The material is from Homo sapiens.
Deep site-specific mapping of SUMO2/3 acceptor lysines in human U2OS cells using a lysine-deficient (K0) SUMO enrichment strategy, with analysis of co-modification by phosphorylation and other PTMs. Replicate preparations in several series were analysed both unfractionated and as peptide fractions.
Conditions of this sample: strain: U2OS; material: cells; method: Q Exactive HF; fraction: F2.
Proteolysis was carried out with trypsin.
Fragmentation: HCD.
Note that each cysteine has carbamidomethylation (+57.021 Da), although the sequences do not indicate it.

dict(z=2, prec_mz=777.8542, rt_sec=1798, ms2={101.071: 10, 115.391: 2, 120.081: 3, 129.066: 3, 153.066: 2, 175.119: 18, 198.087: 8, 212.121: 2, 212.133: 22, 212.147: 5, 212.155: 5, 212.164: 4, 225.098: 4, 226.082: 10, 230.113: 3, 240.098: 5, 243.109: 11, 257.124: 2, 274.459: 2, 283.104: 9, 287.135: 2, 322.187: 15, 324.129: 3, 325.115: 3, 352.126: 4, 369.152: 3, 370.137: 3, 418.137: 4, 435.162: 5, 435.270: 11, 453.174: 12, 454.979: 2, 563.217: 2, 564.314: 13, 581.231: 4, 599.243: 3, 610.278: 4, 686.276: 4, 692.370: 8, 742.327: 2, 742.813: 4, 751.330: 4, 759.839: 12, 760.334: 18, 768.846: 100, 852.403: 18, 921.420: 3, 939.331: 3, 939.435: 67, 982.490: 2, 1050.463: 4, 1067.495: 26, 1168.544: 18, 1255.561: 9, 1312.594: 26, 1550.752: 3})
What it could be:
1. QNGSTQSCQELFR [very strong]
PTMs: only the fixed ones | Chemical formula: C62H99N21O24S | Calculated monoisotopic mass: 1553.6893 Da | Intensity explained: 73% | Protein match: Zinc finger protein 397 (ZNF397, Q8NF99) | Observed mass: 1553.694 Da
Assignments: 175.119 y1 | 322.187 y2 | 435.270 y3 | 564.314 y4 | 692.370 y5 | 852.403 y6 | 939.435 y7 | 1067.495 y8 | 1168.544 y9 | 1255.561 y10 | 1312.594 y11 | 243.109 b2 | 921.420 y7-H2O | 1050.463 y8-NH3 | 225.098 b2-H2O | 226.082 b2-NH3 | 283.104 b3-NH3 | 369.152 b4-H2O | 370.137 b4-NH3 | 599.243 b6-NH3 | 686.276 b7-NH3 | 101.071 a1 | 768.846 p-H2O++ | 230.113 TQ internal | 418.137 CQE internal | 120.081 immonium F